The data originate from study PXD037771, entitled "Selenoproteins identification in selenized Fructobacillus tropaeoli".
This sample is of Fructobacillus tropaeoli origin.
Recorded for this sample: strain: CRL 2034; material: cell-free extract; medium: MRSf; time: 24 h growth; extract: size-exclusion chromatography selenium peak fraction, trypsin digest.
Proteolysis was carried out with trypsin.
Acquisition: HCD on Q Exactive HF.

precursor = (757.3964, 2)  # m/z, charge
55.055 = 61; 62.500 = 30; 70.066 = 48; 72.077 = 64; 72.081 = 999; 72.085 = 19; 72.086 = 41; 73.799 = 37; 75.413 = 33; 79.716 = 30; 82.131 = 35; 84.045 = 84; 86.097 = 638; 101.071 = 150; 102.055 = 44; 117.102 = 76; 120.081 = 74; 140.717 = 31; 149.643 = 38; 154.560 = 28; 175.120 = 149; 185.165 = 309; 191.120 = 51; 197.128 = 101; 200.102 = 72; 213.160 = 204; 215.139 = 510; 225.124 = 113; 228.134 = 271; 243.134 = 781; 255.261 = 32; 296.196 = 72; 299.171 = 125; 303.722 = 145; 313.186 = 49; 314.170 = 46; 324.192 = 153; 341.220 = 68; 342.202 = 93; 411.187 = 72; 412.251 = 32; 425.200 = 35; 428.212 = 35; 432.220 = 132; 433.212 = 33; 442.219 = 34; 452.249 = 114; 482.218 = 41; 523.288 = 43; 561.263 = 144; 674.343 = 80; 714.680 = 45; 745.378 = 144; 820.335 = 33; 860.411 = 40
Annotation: 72.08 = immonium V, 84.05 = immonium E-H2O, 86.10 = immonium L/I, 101.07 = immonium Q, 102.06 = a1, 175.12 = y1, 185.17 = internal LV-CO, 200.10 = internal QA, 213.16 = internal LV, 215.14 = a2, 225.12 = b2-H2O, 228.13 = internal VQ, 243.13 = b2, 299.17 = internal VQA, 313.19 = internal QAL, 314.17 = internal ALE, 324.19 = b3-H2O, 341.22 = internal LVQ, 342.20 = b3, 428.21 = internal QALD, 432.22 = y3, 452.25 = b4-H2O, 523.29 = b5-H2O, 561.26 = y4, 674.34 = y5, 745.38 = y6, 860.41 = y7
Ranked matches:
1. ELVQALDALEQER 99%
PTMs: none
Chemical formula: C64H108N18O24
Monoisotopic mass: 1512.7784 Da
Explained intensity: 80%
Cleavages seen: 8 of 12
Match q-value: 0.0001
Protein's organism: Fructobacillus tropaeoli
Measured neutral mass: 1512.778 Da